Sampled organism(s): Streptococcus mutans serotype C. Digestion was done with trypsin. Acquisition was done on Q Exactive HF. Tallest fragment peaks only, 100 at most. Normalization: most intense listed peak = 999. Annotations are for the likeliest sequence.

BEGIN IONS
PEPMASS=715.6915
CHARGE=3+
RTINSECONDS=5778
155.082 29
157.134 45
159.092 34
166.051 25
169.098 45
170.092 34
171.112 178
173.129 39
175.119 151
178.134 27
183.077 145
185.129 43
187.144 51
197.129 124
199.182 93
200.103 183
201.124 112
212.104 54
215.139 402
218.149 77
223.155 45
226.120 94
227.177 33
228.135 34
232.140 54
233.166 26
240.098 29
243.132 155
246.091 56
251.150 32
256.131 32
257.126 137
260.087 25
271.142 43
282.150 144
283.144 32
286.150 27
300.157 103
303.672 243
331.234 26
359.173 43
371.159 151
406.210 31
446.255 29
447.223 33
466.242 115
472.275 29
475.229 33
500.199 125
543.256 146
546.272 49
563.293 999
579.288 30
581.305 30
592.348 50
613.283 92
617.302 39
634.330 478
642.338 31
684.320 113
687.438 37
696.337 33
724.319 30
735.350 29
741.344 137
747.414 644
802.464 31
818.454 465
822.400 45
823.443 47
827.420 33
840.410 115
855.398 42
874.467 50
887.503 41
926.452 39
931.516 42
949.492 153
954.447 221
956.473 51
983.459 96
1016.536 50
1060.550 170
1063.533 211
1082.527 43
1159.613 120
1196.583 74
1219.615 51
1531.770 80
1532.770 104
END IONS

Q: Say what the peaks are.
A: y5 (563.29), y7 (747.41), y6 (634.33), y8 (818.45), a2 (215.14), y10 (1063.53), b2 (243.13), y9 (949.49), internal PASD (371.16), y1 (175.12), y5 2+ (282.15), internal PASDE (500.20), y4 (466.24), y15 (1532.77), b10 (983.46), internal APG (226.12), b6 (613.28), b12 (1196.58), internal NM (246.09), y12 (1219.62), y5-NH3 (546.27), internal LA-CO (157.13), internal PA (169.10), internal GVN (271.14), b11 (1082.53), internal LA (185.13), b8 (855.40), y6-NH3 (617.30), b9 (926.45), internal AGV (228.14), a8 (827.42), internal PAS (256.13), b7-H2O (724.32), internal PG (155.08)

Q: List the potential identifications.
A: ELPASDELAGVNMALAPGAYR, probability 99%

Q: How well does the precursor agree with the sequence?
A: Against the calculated m/z of 715.6930, the error is -2.1 ppm.